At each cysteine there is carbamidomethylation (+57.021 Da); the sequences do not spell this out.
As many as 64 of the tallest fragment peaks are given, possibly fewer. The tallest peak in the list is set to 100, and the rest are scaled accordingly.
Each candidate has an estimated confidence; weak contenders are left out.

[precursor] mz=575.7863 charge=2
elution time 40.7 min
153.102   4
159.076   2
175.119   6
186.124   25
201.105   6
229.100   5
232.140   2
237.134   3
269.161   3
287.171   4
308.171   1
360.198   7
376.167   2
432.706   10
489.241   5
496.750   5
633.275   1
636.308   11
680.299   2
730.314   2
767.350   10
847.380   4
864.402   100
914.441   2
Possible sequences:
  TGKPMFEQGR (99%)
Modifications: none | Elemental formula: C49H79N15O15S | Theoretical neutral mass: 1149.5601 Da | Error: -1.8 ppm | Matched intensity: 94% | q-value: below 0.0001 | Source protein: Lipid A biosynthesis lauroyl acyltransferase, putative (SPO2310, Q5LR22) | Residues: 174-183 | Protein's organism: Ruegeria pomeroyi | Order not fixed by the main ion series: T1-G2
Peak annotations: 159.076 b2, 175.119 y1, 186.124 internal GK, 201.105 internal PM-28, 229.100 internal PM, 232.140 y2, 269.161 b3-18, 287.171 b3, 360.198 y3, 376.167 internal PMF, 432.706 y7^2, 489.241 y4, 496.750 y8^2, 636.308 y5, 767.350 y6, 847.380 y7-17, 864.402 y7

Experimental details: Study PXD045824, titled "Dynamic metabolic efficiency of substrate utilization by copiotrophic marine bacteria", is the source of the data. Species in the dataset: Alteromonas macleodii and Ruegeria pomeroyi DSS-3. The sample: strain: DSS-3; material: cells; medium: acetate. Enzyme: trypsin. Instrument: Orbitrap Fusion.